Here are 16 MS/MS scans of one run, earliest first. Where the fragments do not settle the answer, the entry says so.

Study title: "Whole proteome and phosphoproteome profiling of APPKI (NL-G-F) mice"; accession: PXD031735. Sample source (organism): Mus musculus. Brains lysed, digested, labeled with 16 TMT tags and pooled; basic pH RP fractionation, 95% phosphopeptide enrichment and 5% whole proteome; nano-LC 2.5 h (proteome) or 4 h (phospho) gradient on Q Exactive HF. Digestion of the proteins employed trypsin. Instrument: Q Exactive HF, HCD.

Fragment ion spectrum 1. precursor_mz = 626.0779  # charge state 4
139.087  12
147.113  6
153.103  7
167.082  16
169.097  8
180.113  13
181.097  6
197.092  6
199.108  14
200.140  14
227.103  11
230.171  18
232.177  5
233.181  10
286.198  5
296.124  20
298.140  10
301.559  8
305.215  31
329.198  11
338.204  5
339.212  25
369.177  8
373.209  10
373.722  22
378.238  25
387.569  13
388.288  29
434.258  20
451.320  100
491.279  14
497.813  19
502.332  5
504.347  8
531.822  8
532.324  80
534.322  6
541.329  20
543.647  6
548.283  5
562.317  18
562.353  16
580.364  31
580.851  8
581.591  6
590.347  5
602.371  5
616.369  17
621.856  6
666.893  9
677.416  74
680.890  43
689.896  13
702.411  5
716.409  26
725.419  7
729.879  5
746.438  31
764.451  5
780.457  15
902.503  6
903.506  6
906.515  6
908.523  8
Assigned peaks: none
Candidates, best first: unassigned

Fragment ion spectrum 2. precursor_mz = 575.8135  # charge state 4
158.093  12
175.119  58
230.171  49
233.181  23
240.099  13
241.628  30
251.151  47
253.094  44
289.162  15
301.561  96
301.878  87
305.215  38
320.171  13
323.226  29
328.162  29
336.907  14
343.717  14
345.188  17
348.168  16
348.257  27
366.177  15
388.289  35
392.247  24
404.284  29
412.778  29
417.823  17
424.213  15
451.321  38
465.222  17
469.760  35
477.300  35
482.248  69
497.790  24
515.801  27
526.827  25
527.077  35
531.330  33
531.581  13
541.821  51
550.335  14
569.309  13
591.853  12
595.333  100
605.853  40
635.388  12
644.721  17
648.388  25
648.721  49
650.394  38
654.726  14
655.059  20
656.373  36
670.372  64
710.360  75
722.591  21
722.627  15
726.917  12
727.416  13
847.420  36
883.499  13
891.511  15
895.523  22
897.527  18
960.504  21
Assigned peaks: none
Candidates, best first: no reliable match

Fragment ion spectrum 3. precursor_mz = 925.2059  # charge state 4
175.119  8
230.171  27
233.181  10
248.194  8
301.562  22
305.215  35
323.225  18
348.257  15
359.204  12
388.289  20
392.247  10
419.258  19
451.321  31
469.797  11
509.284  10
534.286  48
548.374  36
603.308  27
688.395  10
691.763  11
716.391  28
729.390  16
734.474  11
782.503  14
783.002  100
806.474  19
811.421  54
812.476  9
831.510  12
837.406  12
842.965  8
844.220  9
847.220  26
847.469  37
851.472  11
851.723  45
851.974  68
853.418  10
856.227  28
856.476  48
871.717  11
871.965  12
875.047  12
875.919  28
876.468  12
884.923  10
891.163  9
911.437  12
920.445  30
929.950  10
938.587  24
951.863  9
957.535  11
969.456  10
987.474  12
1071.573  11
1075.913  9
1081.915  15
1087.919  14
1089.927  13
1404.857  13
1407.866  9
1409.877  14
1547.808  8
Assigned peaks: 305.215 (intact tag); 419.258 (b1); 451.321 (y1); 469.797 (y5++); 534.286 (b2); 548.374 (y2); 603.308 (b3-H3PO4); 716.391 (b4-H3PO4); 734.474 (y7++); 783.002 (y8++); 812.476 (y16+++); 875.047 (y10++); 938.587 (y5)
Candidates, best first:
1. [TMTpro]-NDS[Phospho]LS[Phospho]S[Phospho]DQSESVRPSPPK[TMTpro]PHRPK[TMTpro]: 15%
2. [TMTpro]-NDS[Phospho]LSS[Phospho]DQSES[Phospho]VRPSPPK[TMTpro]PHRPK[TMTpro]: 15%
3. [TMTpro]-NDS[Phospho]LSS[Phospho]DQS[Phospho]ESVRPSPPK[TMTpro]PHRPK[TMTpro]: 15%
4. [TMTpro]-NDS[Phospho]LS[Phospho]SDQS[Phospho]ESVRPSPPK[TMTpro]PHRPK[TMTpro]: 10%
5. something else: 45%

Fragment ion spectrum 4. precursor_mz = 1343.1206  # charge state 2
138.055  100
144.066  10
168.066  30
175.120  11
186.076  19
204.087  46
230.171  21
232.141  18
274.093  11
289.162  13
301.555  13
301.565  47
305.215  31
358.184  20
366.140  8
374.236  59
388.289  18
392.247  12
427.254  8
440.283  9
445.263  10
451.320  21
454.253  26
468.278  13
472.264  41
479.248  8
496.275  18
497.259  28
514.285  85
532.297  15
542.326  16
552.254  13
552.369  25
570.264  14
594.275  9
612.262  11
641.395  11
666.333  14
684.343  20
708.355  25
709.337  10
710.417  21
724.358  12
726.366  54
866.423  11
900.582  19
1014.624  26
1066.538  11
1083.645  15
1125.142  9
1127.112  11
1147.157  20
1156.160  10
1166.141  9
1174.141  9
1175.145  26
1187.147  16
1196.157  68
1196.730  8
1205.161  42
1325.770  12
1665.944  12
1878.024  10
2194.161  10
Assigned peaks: 175.120 (y1); 232.141 (y2); 305.215 (intact tag); 427.254 (y4-H2O); 440.283 (a1); 445.263 (y4); 468.278 (b1); 514.285 (y5-H3PO4); 612.262 (y5); 726.366 (y7-H3PO4); 900.582 (b2); 1014.624 (b3); 1083.645 (b4-H3PO4); 1196.730 (b5-H3PO4); 1325.770 (b6-H3PO4)
Candidates, best first:
1. [TMTpro]-YK[TMTpro]NS[Phospho]LETVGT[Phospho]PDS[Phospho]GRGR: 80%
2. [TMTpro]-YK[TMTpro]NSLET[Phospho]VGT[Phospho]PDS[Phospho]GRGR: 15%
3. [TMTpro]-YK[TMTpro]NS[Phospho]LET[Phospho]VGTPDS[Phospho]GRGR: 5%

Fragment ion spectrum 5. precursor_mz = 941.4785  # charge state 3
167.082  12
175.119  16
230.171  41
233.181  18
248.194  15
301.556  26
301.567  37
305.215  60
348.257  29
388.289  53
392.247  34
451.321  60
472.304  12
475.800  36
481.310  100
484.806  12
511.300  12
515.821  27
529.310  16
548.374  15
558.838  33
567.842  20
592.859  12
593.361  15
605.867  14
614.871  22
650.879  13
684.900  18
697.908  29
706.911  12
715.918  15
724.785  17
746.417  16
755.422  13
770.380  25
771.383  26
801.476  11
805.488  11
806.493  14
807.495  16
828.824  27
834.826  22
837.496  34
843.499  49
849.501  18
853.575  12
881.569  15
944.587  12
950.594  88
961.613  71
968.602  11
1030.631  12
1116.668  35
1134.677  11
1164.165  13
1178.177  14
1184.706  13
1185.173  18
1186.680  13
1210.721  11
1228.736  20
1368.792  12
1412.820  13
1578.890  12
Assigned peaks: 305.215 (intact tag); 392.247 (b1); 451.321 (y1); 472.304 (y6-H2O++); 475.800 (b4-H2O++); 481.310 (y6++); 484.806 (b4++); 511.300 (int. PGSLR); 515.821 (y7-H3PO4++); 567.842 (b6-H3PO4++); 614.871 (y9-H3PO4++); 853.575 (a3); 881.569 (b3); 944.587 (y6-NH3); 950.594 (b4-H2O); 961.613 (y6); 968.602 (b4); 1030.631 (y7-H3PO4); 1134.677 (b6-H3PO4); 1228.736 (y9-H3PO4)
Candidates, best first:
1. [TMTpro]-SGK[TMTpro]SPS[Phospho]PS[Phospho]PTS[Phospho]PGSLRK[TMTpro]: 70%
2. [TMTpro]-SGK[TMTpro]S[Phospho]PSPS[Phospho]PTS[Phospho]PGSLRK[TMTpro]: 10%
3. [TMTpro]-SGK[TMTpro]S[Phospho]PS[Phospho]PSPTS[Phospho]PGSLRK[TMTpro]: 5%

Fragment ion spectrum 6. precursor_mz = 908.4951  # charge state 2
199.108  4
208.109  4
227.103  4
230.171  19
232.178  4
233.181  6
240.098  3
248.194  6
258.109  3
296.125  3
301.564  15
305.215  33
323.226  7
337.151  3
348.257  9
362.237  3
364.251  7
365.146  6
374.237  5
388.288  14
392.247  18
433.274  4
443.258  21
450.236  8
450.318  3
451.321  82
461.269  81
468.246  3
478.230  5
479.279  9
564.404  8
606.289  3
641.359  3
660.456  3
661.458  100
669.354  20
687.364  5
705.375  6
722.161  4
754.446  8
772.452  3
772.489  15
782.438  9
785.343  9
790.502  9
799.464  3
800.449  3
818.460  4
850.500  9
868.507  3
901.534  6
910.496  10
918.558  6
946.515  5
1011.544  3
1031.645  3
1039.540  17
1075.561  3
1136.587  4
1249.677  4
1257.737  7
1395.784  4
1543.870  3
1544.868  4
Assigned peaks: 199.108 (int. PE-CO); 227.103 (int. PE); 240.098 (int. QE-H2O); 258.109 (int. QE); 305.215 (intact tag); 364.251 (a1); 392.247 (b1); 451.321 (y1); 461.269 (b2-H3PO4); 468.246 (int. PEIQ); 564.404 (y2); 661.458 (y3); 687.364 (b4-H3PO4); 772.489 (y4-H2O); 785.343 (b4); 790.502 (y4); 800.449 (b5-H3PO4); 901.534 (y5-NH3); 918.558 (y5); 1031.645 (y6); 1257.737 (y8)
Candidates, best first:
1. [TMTpro]-SS[Phospho]PEIQEPIK[TMTpro]: 98%

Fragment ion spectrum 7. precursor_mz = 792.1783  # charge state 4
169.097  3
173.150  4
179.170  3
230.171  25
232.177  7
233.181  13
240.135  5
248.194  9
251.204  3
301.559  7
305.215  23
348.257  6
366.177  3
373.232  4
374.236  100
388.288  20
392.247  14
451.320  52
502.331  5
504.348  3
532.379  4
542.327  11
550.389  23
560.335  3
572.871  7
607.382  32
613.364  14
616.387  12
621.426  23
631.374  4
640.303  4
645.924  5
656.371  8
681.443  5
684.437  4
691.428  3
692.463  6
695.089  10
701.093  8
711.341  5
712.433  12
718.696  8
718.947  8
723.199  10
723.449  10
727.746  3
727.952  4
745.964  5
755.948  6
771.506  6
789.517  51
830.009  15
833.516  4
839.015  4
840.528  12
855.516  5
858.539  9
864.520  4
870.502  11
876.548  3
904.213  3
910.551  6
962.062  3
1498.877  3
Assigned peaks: none
Candidates, best first: unidentified

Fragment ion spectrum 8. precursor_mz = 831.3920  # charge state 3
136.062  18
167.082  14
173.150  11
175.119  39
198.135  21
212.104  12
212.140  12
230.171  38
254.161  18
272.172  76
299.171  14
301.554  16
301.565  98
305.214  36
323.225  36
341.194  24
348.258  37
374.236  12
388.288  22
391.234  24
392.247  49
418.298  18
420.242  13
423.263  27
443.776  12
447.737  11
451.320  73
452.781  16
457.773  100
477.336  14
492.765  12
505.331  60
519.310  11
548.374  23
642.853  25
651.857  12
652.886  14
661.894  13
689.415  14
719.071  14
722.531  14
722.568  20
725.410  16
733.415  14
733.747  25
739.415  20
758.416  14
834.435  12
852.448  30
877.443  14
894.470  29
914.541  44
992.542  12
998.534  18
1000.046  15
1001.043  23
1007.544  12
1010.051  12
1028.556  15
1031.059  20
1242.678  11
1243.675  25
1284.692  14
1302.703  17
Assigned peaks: 175.119 (y1); 254.161 (y2-H2O); 272.172 (y2); 305.214 (intact tag); 341.194 (y3-H3PO4); 392.247 (b1); 423.263 (b5++); 447.737 (y7-H3PO4++); 457.773 (b6-H3PO4++); 477.336 (a2); 505.331 (b2); 689.415 (b4); 894.470 (y7-H3PO4); 914.541 (b6-H3PO4)
Candidates, best first:
1. [TMTpro]-SLPSRS[Phospho]PPIT[Phospho]PNWRS[Phospho]PR: 98%

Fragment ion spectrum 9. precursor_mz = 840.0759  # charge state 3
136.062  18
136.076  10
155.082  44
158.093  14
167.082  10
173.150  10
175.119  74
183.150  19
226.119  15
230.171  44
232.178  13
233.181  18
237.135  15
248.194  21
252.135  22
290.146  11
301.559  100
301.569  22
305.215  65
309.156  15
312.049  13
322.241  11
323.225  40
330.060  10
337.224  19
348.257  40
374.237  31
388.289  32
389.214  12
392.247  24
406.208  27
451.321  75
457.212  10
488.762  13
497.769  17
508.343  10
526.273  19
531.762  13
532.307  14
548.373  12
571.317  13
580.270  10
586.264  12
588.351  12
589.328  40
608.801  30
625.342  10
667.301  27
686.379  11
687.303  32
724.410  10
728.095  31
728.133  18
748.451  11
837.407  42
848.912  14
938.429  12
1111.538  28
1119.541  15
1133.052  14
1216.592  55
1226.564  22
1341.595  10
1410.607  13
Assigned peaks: 158.093 (y1-NH3); 175.119 (y1); 252.135 (int. GPP); 305.215 (intact tag); 309.156 (int. GGPP); 392.247 (b1); 406.208 (y4); 531.762 (y11++); 532.307 (b3-H3PO4); 580.270 (y6); 589.328 (b4-H3PO4); 608.801 (y13++); 667.301 (y7); 686.379 (b5-H3PO4); 687.303 (b4); 837.407 (y9); 938.429 (b7); 1119.541 (y12); 1216.592 (y13)
Candidates, best first:
1. [TMTpro]-ST[Phospho]GGPPGPGPLPGPQGLSSSSGSR: 80%
2. [TMTpro]-S[Phospho]TGGPPGPGPLPGPQGLSSSSGSR: 10%

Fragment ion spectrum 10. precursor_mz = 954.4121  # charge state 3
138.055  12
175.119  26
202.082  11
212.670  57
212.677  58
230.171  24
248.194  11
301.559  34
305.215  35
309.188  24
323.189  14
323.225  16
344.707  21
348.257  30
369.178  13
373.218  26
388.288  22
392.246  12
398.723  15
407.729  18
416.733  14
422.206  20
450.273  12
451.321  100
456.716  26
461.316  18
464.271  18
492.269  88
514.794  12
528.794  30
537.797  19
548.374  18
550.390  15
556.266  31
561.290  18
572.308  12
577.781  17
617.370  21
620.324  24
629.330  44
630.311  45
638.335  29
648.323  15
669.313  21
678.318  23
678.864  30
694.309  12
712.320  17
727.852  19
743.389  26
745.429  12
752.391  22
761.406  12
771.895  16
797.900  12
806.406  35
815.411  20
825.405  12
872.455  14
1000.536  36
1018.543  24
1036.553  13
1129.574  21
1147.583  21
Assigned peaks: 175.119 (y1); 305.215 (intact tag); 309.188 (b3-H3PO4++); 344.707 (b4-H3PO4++); 373.218 (b5-H3PO4++); 416.733 (b6-H3PO4++); 422.206 (b5++); 456.716 (b6-H2O++); 461.316 (b1); 492.269 (y4-CH4SO); 537.797 (b8-H3PO4++); 556.266 (y4); 577.781 (b8-H2O++); 617.370 (b3-H3PO4); 638.335 (b10-H3PO4++); 678.318 (b10-H2O++); 712.320 (y6-H3PO4); 727.852 (b11-H2O++); 745.429 (b5-H3PO4); 752.391 (b12-H3PO4++)
Candidates, best first:
1. [TMTpro]-RSS[Phospho]AGSLESNVEGS[Phospho]IISS[Phospho]PHM[Oxidation]R: 20%
2. [TMTpro]-RSS[Phospho]AGS[Phospho]LESNVEGSIISS[Phospho]PHM[Oxidation]R: 20%
3. [TMTpro]-RSS[Phospho]AGSLES[Phospho]NVEGSIISS[Phospho]PHM[Oxidation]R: 15%
4. [TMTpro]-RS[Phospho]SAGS[Phospho]LESNVEGSIISS[Phospho]PHM[Oxidation]R: 5%
5. something else: 40%

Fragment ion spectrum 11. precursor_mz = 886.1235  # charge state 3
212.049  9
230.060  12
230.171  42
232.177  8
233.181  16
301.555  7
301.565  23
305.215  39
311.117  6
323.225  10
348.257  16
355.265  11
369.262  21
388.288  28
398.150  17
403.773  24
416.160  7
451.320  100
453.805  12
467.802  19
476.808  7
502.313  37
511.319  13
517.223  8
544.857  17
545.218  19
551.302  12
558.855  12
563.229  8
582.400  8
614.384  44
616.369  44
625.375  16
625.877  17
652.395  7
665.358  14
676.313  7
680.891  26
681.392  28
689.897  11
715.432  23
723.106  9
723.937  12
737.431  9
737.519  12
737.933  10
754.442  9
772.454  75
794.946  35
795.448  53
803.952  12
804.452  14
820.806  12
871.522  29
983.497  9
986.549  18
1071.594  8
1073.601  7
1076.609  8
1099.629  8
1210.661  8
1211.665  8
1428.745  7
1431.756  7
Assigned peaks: 305.215 (intact tag); 369.262 (b1++); 403.773 (b2-H3PO4++); 451.320 (y1); 467.802 (b3-H3PO4++); 551.302 (b4-H3PO4++); 614.384 (y2); 665.358 (b6-H3PO4++); 715.432 (y3); 737.519 (b1); 754.442 (y4-H2O); 772.454 (y4); 871.522 (y5); 986.549 (y6); 1099.629 (y7); 1210.661 (y8-H2O); 1211.665 (y8-H2O M+1)
Candidates, best first:
1. [TMTpro]-K[TMTpro]S[Phospho]QS[Phospho]IDEIDVGTYK[TMTpro] with an M+1 precursor: 99%

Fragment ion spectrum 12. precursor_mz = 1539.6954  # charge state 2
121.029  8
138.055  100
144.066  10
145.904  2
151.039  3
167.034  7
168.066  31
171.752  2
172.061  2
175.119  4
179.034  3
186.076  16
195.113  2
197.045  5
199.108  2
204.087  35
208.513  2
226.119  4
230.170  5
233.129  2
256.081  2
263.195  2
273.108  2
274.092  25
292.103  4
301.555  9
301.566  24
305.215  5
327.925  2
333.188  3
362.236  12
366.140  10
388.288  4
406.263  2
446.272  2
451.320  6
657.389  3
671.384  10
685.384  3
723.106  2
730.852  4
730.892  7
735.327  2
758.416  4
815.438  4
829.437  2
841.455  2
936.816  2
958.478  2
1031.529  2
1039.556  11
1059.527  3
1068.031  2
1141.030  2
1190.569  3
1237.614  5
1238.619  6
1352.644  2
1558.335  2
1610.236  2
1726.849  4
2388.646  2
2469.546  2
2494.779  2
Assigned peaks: 175.119 (y1); 305.215 (intact tag); 333.188 (y3); 362.236 (b1); 446.272 (y4); 657.389 (a4); 671.384 (y6); 685.384 (b4); 758.416 (y7); 829.437 (b6); 841.455 (y8-CH4SO); 958.478 (b7); 1031.529 (a8); 1039.556 (y10-CH4SO); 1059.527 (b8); 1190.569 (b9)
Candidates, best first:
1. [TMTpro]-GPPEGSETMPYIDES[Phospho]PTM[Oxidation]SPQLSAR with an M+1 precursor: 75%
2. [TMTpro]-GPPEGSETMPYIDESPT[Phospho]M[Oxidation]SPQLSAR with an M+1 precursor: 10%
3. something else: 15%

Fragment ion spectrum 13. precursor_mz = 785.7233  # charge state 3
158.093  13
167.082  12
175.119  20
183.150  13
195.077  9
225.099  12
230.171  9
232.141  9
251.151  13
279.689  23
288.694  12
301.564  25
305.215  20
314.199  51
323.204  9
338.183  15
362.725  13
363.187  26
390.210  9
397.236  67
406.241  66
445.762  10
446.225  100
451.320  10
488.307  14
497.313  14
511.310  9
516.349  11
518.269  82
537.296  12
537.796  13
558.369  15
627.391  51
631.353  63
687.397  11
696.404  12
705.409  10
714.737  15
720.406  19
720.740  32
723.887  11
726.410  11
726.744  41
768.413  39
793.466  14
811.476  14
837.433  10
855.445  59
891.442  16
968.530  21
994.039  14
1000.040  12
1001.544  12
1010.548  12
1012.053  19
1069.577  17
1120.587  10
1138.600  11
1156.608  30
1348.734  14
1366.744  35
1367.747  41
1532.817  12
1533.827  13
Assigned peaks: 158.093 (y1-NH3); 175.119 (y1); 305.215 (intact tag); 855.445 (y15-H3PO4++)
Candidates, best first:
1. [TMTpro]-NEVHT[Phospho]MLGQSTEEIRAR: 30%
2. something else: 70%

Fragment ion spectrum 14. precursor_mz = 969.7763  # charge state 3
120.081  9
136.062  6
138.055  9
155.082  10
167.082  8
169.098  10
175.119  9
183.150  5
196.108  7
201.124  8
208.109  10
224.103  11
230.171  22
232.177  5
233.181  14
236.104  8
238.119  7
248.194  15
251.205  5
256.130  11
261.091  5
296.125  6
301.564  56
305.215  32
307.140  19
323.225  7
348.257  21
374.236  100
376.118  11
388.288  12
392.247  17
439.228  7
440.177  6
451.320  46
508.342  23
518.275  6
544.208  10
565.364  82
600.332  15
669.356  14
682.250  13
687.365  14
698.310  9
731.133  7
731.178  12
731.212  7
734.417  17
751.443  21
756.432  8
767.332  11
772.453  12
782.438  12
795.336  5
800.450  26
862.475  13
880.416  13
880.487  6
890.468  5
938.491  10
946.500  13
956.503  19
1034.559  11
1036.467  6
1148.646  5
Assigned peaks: 305.215 (intact tag); 451.320 (y1); 508.342 (y2); 565.364 (y3); 600.332 (b3-H3PO4); 687.365 (b4-H3PO4); 698.310 (b3); 734.417 (y4-NH3); 751.443 (y4); 767.332 (b4-H2O); 800.450 (b5-H3PO4); 862.475 (y5-H2O); 880.416 (b5-H2O); 880.487 (y5)
Candidates, best first:
1. [TMTpro]-S[Phospho]PESLSS[Phospho]PAM[Oxidation]EDLAMEWGGK[TMTpro] with an M+1 precursor: 70%
2. [TMTpro]-S[Phospho]PESLS[Phospho]SPAM[Oxidation]EDLAMEWGGK[TMTpro] with an M+1 precursor: 20%

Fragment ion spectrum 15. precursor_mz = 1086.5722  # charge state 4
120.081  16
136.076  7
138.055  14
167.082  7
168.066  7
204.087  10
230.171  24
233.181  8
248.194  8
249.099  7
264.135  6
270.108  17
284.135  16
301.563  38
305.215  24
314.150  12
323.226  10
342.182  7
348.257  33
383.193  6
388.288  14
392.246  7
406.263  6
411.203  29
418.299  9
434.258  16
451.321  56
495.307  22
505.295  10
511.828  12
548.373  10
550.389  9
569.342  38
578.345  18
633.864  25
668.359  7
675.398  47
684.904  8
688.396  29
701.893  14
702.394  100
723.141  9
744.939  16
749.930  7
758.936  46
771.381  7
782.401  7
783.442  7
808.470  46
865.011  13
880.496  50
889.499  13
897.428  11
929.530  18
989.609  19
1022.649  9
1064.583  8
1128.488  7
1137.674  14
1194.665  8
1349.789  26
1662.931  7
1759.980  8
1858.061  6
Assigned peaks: 120.081 (F immonium); 270.108 (int. PGD); 305.215 (intact tag); 342.182 (int. FPP); 383.193 (int. PGDL); 451.321 (y1); 495.307 (y6++); 511.828 (b4++); 550.389 (y2); 569.342 (b5++); 578.345 (y8-H3PO4++); 633.864 (b6++); 675.398 (y10-H3PO4++); 702.394 (b7++); 749.930 (b8-H2O++); 758.936 (b8++); 808.470 (b9++); 865.011 (b10++); 929.530 (b11++); 989.609 (y6); 1022.649 (b4); 1137.674 (b5); 1349.789 (y10-H3PO4); 1858.061 (b11)
Candidates, best first:
1. [TMTpro]-GIK[TMTpro]DDEHIVLEPGDLFPPFS[Phospho]PPPS[Phospho]PRGEVK[TMTpro] with an M+1 precursor: 90%

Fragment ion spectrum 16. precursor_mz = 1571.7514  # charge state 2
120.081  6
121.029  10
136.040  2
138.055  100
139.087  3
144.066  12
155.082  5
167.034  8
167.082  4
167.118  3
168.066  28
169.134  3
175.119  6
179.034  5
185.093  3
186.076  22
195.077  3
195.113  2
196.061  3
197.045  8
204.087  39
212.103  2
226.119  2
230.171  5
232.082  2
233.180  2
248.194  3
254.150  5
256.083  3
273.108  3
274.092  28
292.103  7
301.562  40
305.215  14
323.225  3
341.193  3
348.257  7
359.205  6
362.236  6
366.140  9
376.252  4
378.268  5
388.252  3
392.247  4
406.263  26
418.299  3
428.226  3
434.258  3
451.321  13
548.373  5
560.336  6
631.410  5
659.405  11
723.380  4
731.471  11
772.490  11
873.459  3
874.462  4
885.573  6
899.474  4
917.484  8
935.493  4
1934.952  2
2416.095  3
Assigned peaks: 120.081 (F immonium); 175.119 (y1); 305.215 (intact tag); 341.193 (y3-H2O); 359.205 (y3); 378.268 (a1); 406.263 (b1); 428.226 (y4-H3PO4); 560.336 (b3); 631.410 (a4); 659.405 (b4); 723.380 (y7-H3PO4); 772.490 (b5); 885.573 (b6); 917.484 (y9-H3PO4)
Candidates, best first:
1. [TMTpro]-TPGVLLPGVGGPSAFGM[Oxidation]TS[Phospho]PPPPTS[Phospho]PSR with an M+1 precursor: 55%
2. [TMTpro]-TPGVLLPGVGGPS[Phospho]AFGM[Oxidation]TSPPPPTS[Phospho]PSR with an M+1 precursor: 20%
3. [TMTpro]-TPGVLLPGVGGPSAFGM[Oxidation]T[Phospho]SPPPPTS[Phospho]PSR with an M+1 precursor: 10%
4. something else: 15%